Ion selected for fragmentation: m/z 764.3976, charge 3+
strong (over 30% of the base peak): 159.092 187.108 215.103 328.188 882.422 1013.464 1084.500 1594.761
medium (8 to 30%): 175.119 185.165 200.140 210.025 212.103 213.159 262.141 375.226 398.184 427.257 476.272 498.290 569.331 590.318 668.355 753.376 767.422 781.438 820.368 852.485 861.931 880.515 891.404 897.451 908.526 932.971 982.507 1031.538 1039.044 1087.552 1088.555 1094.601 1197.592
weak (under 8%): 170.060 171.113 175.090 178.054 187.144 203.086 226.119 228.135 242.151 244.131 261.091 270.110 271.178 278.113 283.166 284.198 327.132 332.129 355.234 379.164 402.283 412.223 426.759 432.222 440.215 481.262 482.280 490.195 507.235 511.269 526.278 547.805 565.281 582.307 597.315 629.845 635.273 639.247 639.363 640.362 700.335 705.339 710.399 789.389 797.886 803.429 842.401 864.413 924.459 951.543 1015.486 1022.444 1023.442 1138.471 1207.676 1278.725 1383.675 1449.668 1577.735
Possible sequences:
  DVLVAAKPNWIAMEYNTIDK | 0.99
Modified residues: none
Formula: C104H163N25O31S
Monoisotopic mass: 2290.1668 Da
Mass error: +1.8 ppm
Matched intensity: 77%
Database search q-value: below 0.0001
Observed mass: 2290.171 Da
Interpreted peaks:
mz,ion
215.103,b2
187.108,a2
1084.500,y9
328.188,b3
1594.761,y13
1013.464,y8
159.092,immonium W
882.422,y7
753.376,y6
932.971,y16^2
1094.601,b10
185.165,VL-CO internal
427.257,b4
200.140,AK internal
262.141,y2
982.507,y17^2
590.318,y5
908.526,b9
861.931,y14^2
213.159,VL internal
398.184,PNW internal
1197.592,y10
1039.044,y18^2
498.290,b5
476.272,y4
212.103,PN internal
569.331,b6
897.451,y15^2
375.226,y3
797.886,y13^2
526.278,KPNW internal
271.178,AAK internal
284.198,LVA internal
355.234,LVAA internal
1383.675,y11
175.090,AM-CO internal
864.413,y7-H2O
332.129,AME internal
171.113,VA internal
1207.676,b11
507.235,y8^2
511.269,PNWI internal
203.086,AM internal
547.805,b10^2
582.307,PNWIA internal
379.164,YNT internal
924.459,y16-NH3^2
1577.735,y13-NH3
242.151,VAA internal
1278.725,b12
244.131,y2-H2O
278.113,YN internal
261.091,ME internal

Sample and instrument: Digestion was done with trypsin. Note that the instrument was Q Exactive.